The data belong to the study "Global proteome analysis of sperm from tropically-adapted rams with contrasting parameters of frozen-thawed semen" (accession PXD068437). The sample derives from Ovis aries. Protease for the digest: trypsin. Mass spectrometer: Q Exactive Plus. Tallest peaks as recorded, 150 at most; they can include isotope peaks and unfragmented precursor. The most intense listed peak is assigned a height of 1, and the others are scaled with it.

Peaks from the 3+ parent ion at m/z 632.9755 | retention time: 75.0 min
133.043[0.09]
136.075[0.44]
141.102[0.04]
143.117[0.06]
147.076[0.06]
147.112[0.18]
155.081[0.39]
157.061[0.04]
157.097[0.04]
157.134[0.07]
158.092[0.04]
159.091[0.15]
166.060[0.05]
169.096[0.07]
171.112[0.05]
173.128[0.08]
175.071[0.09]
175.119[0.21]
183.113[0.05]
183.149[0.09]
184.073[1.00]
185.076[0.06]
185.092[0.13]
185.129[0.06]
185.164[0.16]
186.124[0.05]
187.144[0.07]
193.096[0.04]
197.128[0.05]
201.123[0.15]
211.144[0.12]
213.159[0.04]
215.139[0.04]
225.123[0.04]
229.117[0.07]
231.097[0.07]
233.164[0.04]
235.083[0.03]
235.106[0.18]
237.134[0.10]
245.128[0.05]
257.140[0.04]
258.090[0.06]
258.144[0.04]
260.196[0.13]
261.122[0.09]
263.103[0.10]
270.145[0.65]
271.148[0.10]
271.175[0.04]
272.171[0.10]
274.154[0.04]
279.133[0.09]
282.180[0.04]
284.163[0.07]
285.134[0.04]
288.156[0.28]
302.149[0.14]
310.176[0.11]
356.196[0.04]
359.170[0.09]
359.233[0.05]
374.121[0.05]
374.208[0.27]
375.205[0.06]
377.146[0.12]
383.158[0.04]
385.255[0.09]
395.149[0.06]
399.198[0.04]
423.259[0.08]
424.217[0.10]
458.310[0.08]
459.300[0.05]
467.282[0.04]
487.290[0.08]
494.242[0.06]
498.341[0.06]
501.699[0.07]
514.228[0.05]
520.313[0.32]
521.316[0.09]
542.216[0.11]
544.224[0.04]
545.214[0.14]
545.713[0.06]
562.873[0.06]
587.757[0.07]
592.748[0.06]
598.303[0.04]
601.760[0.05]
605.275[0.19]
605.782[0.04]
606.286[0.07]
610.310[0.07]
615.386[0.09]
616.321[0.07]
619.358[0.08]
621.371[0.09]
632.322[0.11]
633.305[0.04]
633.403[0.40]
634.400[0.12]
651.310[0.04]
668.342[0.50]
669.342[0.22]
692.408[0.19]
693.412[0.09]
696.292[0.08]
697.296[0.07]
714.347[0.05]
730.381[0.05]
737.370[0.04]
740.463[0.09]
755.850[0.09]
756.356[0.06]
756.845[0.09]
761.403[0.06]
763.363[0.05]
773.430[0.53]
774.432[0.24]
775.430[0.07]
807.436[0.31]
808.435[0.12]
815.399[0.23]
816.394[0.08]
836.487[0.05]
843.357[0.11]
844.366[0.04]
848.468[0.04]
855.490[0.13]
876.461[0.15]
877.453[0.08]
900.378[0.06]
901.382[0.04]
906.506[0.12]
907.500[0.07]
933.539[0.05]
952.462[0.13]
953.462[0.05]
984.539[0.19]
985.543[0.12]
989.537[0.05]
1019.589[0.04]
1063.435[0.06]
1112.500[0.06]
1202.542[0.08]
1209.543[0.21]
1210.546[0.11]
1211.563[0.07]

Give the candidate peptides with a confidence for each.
{"SSLVPGFPC(+57.02)HFPFNYK": "secure"}

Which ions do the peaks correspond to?
immonium C(cam) = 133.043, immonium Y = 136.075, a2 = 147.076, y1 = 147.112, b2-H2O = 157.061, b2 = 175.071, b3-H2O = 270.145, b3-H2O isotope = 271.148, b3 = 288.156, int(PGF) = 302.149, y2 = 310.176, int(PFN) = 359.170, int(PC(+57.02)H) = 395.149, y3 = 424.217, int(FPC(+57.02)H) = 542.216, y9++ = 605.275, y9++ isotope = 605.782, b11-H2O++ = 606.286, y5-NH3 = 651.310, y5 = 668.342, y5 isotope = 669.342, int(PGFPC(+57.02)H) = 696.292, int(PGFPC(+57.02)H) isotope = 697.296, y12++ = 755.850, y12++ isotope = 756.356, y6 = 815.399, y7 = 952.462, y7 isotope = 953.462, y8 = 1112.500, y9 = 1209.543, y9 isotope = 1210.546

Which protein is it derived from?
Epididymal sperm binding protein 1 (ELSPBP1, A0AC11CZ01), residues 204 to 219; the same sequence is also encoded elsewhere (other genes: 1).

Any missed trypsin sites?
No.